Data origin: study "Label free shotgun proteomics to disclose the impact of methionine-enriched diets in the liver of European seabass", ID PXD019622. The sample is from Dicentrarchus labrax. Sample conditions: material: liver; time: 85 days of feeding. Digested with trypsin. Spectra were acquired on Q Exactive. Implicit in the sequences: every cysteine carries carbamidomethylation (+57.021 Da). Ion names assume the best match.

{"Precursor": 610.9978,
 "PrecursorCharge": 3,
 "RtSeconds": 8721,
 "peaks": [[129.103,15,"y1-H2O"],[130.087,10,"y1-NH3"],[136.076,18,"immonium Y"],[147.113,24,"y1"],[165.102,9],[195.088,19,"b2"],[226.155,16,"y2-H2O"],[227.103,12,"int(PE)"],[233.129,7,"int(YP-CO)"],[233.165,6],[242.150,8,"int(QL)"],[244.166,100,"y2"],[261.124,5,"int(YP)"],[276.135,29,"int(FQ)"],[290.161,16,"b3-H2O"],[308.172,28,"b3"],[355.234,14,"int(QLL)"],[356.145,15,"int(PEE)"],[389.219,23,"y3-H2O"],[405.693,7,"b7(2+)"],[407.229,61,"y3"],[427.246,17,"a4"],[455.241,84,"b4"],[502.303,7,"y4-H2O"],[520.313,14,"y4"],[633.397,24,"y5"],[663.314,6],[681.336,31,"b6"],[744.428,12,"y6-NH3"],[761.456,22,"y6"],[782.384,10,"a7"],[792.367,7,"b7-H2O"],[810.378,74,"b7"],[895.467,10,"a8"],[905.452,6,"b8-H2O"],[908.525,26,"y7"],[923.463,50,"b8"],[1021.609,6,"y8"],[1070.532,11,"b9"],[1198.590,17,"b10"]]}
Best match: HGLFPEELFQLLYPK
Estimated probability: 99%
Alternatives: none found
Mods: none; Elemental formula: C90H131N19O22; Calculated mass: 1829.9716 Da; Error: -0.0 ppm; Explained intensity: 98%; From protein: ATP synthase subunit b (atp5pb, A0A8C4I1W6); Residues: 52-66; Organism: Dicentrarchus labrax; Observed mass: 1829.972 Da; Order taken from the database: H1-G2, P5-E6